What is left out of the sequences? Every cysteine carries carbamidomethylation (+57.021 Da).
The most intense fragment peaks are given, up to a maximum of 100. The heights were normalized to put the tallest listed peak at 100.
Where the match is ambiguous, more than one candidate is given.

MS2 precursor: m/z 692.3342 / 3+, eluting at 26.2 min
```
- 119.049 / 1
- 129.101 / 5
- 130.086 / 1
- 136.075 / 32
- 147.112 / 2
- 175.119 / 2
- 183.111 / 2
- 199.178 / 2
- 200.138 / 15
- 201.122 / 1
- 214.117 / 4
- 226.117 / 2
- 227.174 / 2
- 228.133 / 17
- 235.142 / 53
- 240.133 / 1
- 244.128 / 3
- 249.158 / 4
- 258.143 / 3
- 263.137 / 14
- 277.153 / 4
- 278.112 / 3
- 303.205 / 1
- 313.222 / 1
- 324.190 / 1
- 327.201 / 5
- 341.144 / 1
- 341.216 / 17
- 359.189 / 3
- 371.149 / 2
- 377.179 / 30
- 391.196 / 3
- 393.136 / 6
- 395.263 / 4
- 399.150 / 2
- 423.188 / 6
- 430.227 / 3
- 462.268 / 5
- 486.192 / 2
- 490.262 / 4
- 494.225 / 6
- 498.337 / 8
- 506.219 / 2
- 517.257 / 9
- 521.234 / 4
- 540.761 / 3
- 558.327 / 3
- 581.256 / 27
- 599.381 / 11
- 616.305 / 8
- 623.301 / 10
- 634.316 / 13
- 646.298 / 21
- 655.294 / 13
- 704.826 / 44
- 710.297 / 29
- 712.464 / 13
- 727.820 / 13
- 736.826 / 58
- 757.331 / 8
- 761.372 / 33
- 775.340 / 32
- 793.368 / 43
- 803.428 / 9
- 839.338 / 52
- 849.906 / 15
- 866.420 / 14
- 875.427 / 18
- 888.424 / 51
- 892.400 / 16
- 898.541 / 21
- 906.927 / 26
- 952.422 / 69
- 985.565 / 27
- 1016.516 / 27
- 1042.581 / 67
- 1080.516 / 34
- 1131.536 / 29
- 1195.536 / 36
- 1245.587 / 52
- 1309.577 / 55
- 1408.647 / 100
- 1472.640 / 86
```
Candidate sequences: {"YVNLIYNDKLEESAM(+15.99)EK": 0.99}
PTMs: oxidation on M15 | Calculated monoisotopic mass: 2073.9929 Da | Precursor mass error: -5.8 ppm | Matched intensity: 83% | Bond coverage: 14 of 16 | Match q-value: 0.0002 | Protein: glutathione transferase (PPAR00522_LOCUS13798, A0A7S0V6R1) | Protein positions: 102-118 | Observed mass: 2073.981 Da | Stretches of unproven order: Y1-V2, M15-E16
Interpreted peaks:
147.112: y1
423.188: y3
494.225: y4
581.256: y5
710.297: y6
839.338: y7
952.422: y8
1080.516: y9
540.761: y9^2
1195.536: y10
1309.577: y11
655.294: y11^2
1472.640: y12
736.826: y12^2
793.368: y13^2
849.906: y14^2
906.927: y15^2
263.137: b2
377.179: b3
490.262: b4
129.101: y1-H2O
130.086: y1-NH3
258.143: y2-H2O
359.189: y3-CH4SO
430.227: y4-CH4SO
517.257: y5-CH4SO
646.298: y6-CH4SO
775.340: y7-CH4SO
888.424: y8-CH4SO
1016.516: y9-CH4SO
1131.536: y10-CH4SO
1245.587: y11-CH4SO
623.301: y11-CH4SO^2
1408.647: y12-CH4SO
704.826: y12-CH4SO^2
727.820: y12-H2O^2
761.372: y13-CH4SO^2
235.142: a2
462.268: a4
199.178: int. LI-CO
200.138: int. NL-CO
214.117: int. VN
227.174: int. LI
228.133: int. NL
244.128: int. DK
249.158: int. IY-CO
277.153: int. IY
278.112: int. YN
327.201: int. VNL
341.216: int. NLI
391.196: int. IYN
393.136: int. YND
506.219: int. IYND
521.234: int. YNDK
136.075: immonium Y

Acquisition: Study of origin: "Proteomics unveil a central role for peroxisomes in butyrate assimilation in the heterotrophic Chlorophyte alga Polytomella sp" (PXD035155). The sample under study is from Polytomella sp. SAG 198.80. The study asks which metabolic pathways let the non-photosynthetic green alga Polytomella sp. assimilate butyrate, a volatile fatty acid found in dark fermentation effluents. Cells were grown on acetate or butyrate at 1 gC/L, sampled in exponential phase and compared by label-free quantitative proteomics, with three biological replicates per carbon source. Experimental condition: strain: SAG 198.80; material: cells; medium: HAP medium with acetate (1 gC/L); time: exponential growth phase. The protease here was trypsin. The measurements were made on Q Exactive HF.